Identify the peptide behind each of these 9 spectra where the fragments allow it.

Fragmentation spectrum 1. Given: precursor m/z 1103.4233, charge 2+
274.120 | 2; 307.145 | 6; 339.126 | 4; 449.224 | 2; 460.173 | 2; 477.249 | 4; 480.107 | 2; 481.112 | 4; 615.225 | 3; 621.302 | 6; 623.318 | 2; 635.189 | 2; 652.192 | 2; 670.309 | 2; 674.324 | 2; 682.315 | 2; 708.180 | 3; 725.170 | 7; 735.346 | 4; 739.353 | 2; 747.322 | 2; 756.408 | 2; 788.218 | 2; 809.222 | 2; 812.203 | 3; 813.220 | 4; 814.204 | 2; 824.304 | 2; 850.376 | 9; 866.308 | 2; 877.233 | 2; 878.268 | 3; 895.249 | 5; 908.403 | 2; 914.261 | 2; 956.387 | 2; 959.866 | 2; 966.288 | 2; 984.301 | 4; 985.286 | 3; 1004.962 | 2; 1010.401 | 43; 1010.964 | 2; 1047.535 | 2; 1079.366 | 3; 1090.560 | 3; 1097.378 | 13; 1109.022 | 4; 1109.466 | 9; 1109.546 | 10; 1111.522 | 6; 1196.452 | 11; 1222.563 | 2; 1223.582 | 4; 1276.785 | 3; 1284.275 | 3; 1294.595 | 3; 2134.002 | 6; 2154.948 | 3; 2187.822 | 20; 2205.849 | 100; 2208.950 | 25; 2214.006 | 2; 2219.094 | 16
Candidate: C(+119.00)EEEDSTALVC(+57.02)DNGSGLC(+57.02)K, very likely, 85%; alternatively something else, long shot, 15%
Peak identities: y2+ 307.145 | y4+ 477.249 | b3+ 481.112 | y6+ 621.302 | b5+ 725.170 | y7+ 735.346 | b6+ 812.203 | y8+ 850.376 | b7-H2O+ 895.249 | b8-H2O+ 966.288 | b8+ 984.301 | y9+ 1010.401 | b9-H2O+ 1079.366 | b9+ 1097.378 | y10+ 1109.466 | b10+ 1196.452 | y11+ 1222.563 | prec+ 2205.849

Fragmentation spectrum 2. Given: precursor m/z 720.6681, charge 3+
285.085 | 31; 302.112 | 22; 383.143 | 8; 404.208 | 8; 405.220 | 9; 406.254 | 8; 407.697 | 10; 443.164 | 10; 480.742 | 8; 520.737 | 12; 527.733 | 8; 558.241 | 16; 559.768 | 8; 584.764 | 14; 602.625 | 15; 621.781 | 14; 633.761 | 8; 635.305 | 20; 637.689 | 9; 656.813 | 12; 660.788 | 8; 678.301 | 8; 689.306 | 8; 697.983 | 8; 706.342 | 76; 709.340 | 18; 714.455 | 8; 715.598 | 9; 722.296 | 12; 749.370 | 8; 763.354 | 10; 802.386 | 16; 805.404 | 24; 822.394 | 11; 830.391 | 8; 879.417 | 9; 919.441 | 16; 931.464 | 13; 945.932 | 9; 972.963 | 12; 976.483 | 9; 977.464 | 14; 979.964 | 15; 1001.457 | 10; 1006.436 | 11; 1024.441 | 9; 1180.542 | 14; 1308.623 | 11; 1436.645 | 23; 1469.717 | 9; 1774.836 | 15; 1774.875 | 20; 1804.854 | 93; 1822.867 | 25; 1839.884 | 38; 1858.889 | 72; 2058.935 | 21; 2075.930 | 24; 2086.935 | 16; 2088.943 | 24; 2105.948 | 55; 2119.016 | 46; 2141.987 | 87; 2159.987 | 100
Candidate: WDPYK(+162.05)QGFGNVATNTDGK, long shot, 30%; alternatively something else, likely, 70%
Peak identities: b2+ 302.112 | y6+ 635.305 | b10++ 678.301 | y7-NH3+ 689.306 | y7+ 706.342 | b12++ 763.354 | y8+ 805.404 | y9+ 919.441 | y10+ 976.483 | y12+ 1180.542 | y13+ 1308.623 | b11-H2O+ 1436.645 | y16+ 1858.889 | prec+ 2159.987

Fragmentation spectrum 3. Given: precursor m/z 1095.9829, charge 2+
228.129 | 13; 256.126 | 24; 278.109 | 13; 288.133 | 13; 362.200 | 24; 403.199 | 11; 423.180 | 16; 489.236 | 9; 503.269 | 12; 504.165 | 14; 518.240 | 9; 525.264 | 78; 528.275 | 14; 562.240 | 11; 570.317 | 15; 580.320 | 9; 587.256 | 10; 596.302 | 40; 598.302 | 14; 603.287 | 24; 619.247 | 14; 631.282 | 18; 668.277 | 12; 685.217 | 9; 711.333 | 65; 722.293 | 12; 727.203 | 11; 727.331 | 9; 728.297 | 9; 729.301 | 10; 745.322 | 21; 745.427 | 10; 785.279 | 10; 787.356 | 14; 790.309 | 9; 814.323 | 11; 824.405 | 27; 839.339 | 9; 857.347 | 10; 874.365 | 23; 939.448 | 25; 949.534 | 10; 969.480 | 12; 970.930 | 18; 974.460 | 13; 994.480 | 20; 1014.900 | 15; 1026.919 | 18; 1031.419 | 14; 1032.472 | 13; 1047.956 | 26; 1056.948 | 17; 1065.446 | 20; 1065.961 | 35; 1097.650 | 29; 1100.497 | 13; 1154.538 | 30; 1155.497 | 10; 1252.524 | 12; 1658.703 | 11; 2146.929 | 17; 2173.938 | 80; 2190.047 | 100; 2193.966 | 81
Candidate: (+26.02)-TQFNNNEYSQDLDAYNTK, very likely, 85%; alternatively something else, long shot, 15%
Peak identities: b2+ 256.126 | y3+ 362.200 | b3+ 403.199 | y4+ 525.264 | y5+ 596.302 | a5+ 603.287 | b5+ 631.282 | y6+ 711.333 | b6-NH3+ 728.297 | b6+ 745.322 | y7+ 824.405 | b7-NH3+ 857.347 | b7+ 874.365 | y8+ 939.448 | y10+ 1154.538 | b10+ 1252.524

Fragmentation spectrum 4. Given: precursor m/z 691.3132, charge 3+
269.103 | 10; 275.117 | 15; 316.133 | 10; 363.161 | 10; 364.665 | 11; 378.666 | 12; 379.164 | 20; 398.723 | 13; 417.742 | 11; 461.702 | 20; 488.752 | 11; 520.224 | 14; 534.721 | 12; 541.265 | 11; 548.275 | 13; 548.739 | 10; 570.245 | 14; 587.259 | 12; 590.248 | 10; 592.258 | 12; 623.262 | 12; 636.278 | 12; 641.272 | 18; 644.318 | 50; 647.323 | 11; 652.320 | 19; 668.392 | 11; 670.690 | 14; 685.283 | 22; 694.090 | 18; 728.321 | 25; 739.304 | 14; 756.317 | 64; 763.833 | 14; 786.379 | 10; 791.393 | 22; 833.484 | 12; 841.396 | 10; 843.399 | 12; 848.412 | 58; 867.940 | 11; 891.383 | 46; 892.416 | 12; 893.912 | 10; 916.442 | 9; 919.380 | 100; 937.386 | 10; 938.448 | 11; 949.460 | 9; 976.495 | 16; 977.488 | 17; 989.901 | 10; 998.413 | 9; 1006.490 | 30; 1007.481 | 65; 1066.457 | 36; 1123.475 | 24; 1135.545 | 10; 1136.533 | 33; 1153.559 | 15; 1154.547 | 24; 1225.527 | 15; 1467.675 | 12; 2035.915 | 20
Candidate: HHHTDGAYFGTGFPHMLF, very likely, 90%
Peak identities: b7++ 378.666 | b12++ 641.272 | y5+ 644.318 | b6+ 685.283 | a7+ 728.321 | b7+ 756.317 | y6+ 791.393 | y7+ 848.412 | a8+ 891.383 | b8+ 919.380 | y8+ 949.460 | y9+ 1006.490 | b9+ 1066.457 | b10+ 1123.475 | y10-H2O+ 1135.545 | y10+ 1153.559

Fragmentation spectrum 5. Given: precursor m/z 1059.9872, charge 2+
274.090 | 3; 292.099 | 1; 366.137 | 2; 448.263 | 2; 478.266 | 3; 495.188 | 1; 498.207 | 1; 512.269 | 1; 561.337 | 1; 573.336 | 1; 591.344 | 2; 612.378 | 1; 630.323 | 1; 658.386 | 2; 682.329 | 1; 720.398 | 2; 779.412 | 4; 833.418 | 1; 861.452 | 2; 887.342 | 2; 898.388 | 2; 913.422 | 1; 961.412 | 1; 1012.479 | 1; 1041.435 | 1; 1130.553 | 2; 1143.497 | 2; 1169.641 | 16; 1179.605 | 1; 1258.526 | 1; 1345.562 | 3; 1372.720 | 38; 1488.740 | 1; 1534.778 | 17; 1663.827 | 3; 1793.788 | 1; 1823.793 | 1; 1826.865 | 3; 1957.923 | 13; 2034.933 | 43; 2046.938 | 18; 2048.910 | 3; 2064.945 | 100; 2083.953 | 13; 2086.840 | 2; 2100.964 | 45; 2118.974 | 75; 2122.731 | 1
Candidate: IQK(+162.05)LESDVSAQMEYC(+57.02)R, long shot, 30%; alternatively something else, likely, 70%
Peak identities: y3+ 498.207 | b6+ 861.452 | y9+ 1143.497 | y10+ 1258.526 | y11+ 1345.562 | prec+ 2118.974

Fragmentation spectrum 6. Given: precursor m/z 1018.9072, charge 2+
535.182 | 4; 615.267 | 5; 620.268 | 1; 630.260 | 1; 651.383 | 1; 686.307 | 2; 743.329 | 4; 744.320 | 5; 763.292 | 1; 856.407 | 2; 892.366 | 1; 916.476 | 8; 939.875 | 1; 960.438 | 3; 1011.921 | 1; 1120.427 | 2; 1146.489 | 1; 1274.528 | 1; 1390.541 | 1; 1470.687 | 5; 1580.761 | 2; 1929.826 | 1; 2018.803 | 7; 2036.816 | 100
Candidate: TGC(+57.02)TDIN(+0.98)EC(+57.02)EIGAHNC(+57.02)GK, very likely, 90%
Peak identities: b5+ 535.182 | y5+ 615.267 | b6-H2O+ 630.260 | y6+ 686.307 | y7+ 743.329 | b7+ 763.292 | y8+ 856.407 | y16++ 939.875 | y11+ 1274.528 | prec+ 2036.816

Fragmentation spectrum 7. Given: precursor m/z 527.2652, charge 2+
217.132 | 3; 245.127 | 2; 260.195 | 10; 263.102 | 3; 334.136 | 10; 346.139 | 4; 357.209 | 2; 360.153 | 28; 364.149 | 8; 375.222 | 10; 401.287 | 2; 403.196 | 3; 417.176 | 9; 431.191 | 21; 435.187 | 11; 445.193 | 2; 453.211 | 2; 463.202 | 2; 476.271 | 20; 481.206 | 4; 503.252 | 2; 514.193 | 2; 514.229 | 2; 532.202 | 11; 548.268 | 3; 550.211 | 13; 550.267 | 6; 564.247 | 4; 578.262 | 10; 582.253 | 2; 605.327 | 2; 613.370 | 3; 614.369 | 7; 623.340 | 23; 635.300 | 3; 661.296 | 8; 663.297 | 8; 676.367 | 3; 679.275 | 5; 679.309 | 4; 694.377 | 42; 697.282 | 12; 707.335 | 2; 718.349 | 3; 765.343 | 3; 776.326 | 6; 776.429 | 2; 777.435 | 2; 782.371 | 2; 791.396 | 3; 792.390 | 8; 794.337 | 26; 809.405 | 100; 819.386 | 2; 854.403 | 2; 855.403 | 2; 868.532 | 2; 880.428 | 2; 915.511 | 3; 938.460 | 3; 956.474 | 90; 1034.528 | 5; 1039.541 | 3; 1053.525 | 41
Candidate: PFDAFTDLK, very likely, 90%
Peak identities: a2+ 217.132 | b2+ 245.127 | y2+ 260.195 | int. FD 263.102 | int. FTD-H2O 346.139 | y3-H2O+ 357.209 | b3+ 360.153 | int. FTD 364.149 | y3+ 375.222 | a4+ 403.196 | b4+ 431.191 | int. DAFT 435.187 | y4+ 476.271 | int. FDAF 481.206 | a5+ 550.267 | b5+ 578.262 | y5-H2O+ 605.327 | y5+ 623.340 | b6-H2O+ 661.296 | y6-H2O+ 676.367 | b6+ 679.309 | y6+ 694.377 | b7-H2O+ 776.326 | y7-H2O+ 791.396 | y7-NH3+ 792.390 | b7+ 794.337 | y7+ 809.405 | y8-H2O+ 938.460 | y8+ 956.474 | prec+ 1053.525

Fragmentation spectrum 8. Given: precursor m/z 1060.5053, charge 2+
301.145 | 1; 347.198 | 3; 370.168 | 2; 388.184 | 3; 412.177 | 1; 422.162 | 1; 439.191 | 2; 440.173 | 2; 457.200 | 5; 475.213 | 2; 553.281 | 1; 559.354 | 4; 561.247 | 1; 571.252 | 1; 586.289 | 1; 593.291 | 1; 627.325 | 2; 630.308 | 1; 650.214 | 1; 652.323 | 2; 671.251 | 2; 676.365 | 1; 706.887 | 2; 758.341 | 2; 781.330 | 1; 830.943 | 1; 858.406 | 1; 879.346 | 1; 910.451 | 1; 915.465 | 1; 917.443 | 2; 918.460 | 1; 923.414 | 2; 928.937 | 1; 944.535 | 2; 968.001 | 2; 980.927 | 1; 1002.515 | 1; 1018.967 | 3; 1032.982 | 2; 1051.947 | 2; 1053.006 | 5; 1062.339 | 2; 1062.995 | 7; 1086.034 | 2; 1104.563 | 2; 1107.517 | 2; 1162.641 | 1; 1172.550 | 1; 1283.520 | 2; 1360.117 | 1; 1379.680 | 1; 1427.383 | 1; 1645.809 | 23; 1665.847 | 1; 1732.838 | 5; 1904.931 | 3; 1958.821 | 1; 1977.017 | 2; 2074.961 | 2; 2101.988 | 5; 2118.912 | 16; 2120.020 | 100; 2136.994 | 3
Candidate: SQATSPGQTN(+0.98)GDSSLEVLATR, likely, 75%; alternatively SQATSPGQ(+0.98)TNGDSSLEVLATR, long shot, 10%; alternatively something else, long shot, 15%
Same sequence; the site is what is uncertain.
Peak identities, taking the likeliest candidate: y3+ 347.198 | b4-H2O+ 370.168 | b4+ 388.184 | b5-H2O+ 457.200 | b5+ 475.213 | y5+ 559.354 | b9+ 858.406 | y18++ 917.443 | y16+ 1645.809 | y17+ 1732.838 | y19+ 1904.931 | prec+ 2120.020

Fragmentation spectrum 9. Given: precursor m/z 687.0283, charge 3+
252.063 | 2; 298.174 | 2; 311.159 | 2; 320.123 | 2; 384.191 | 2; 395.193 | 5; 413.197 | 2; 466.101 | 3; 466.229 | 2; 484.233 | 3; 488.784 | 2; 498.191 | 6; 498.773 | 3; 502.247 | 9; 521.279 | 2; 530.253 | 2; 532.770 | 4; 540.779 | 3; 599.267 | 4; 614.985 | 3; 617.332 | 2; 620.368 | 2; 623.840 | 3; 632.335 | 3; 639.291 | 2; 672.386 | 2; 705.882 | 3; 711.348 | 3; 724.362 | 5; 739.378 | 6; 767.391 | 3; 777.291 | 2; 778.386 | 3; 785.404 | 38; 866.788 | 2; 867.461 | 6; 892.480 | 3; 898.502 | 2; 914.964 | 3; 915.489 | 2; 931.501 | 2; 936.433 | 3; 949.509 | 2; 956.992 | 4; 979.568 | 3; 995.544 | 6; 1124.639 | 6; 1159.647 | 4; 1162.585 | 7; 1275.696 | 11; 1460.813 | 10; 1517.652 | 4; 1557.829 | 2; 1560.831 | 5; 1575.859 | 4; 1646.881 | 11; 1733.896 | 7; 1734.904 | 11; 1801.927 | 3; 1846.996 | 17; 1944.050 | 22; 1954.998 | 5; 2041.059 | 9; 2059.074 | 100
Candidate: DPLSAN(+0.98)HSLKPLPSVPEEK, near certain, 99%
Peak identities: a3+ 298.174 | b4-H2O+ 395.193 | b4+ 413.197 | b5-H2O+ 466.229 | b5+ 484.233 | y4+ 502.247 | b10++ 532.770 | b6+ 599.267 | y7-H2O+ 767.391 | y7+ 785.404 | y16++ 867.461 | b17++ 892.480 | y8+ 898.502 | y17-NH3++ 915.489 | b9+ 936.433 | b18++ 956.992 | y9+ 995.544 | y13+ 1460.813 | b15+ 1557.829 | y14+ 1575.859 | y15+ 1646.881 | y16+ 1733.896 | y16+ isotope 1734.904 | y17+ 1846.996 | y18+ 1944.050 | prec+ 2059.074

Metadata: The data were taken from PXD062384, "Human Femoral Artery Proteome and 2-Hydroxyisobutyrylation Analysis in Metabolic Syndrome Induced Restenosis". Sample: Homo sapiens. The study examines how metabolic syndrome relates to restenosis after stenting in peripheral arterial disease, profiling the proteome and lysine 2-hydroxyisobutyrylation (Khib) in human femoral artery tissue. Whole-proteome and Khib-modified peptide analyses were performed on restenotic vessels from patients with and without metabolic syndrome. Protease used: trypsin. The measurements were made on timsTOF Pro. Peaks come from MaxQuant's processed lists, in which most multiply charged fragments are given as 1+.